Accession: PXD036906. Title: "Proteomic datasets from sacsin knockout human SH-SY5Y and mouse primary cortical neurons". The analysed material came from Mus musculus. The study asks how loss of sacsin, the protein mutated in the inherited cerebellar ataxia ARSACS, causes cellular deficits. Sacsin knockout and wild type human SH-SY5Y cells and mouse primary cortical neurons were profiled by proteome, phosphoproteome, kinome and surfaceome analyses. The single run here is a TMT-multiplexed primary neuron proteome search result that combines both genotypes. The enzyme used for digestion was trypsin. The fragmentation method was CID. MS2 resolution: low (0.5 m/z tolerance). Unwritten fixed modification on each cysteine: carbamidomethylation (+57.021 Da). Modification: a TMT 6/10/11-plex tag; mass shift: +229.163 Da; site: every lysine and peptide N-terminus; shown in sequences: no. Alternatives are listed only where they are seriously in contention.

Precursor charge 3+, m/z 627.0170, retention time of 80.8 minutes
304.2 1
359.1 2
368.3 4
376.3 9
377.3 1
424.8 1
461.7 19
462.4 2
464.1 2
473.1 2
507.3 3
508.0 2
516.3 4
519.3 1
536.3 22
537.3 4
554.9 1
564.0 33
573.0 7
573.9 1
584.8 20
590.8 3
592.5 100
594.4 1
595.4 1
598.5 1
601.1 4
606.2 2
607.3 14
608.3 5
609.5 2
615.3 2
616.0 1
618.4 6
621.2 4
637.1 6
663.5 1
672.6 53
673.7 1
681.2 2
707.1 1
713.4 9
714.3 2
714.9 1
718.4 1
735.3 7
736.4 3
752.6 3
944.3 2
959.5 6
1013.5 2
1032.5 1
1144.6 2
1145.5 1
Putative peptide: QIGSVTESLQACK
Est. probability: 50%
Close rivals: QIGSVTESIQACK [50%]
These differ only by I and L, which have the same mass.
Observed mass: 1878.029 Da
Peak identities (first sequence):
368.3 y4 2+
376.3 y1
377.3 y1 13C
507.3 b8-H2O 2+
516.3 b8 2+
536.3 y2
537.3 y2 13C
564.0 b9-H2O 2+
573.0 b9 2+
607.3 y3
608.3 y3 13C
621.2 precursor-H2O 3+
637.1 b10 2+
672.6 b11 2+
735.3 y4
736.4 y4 13C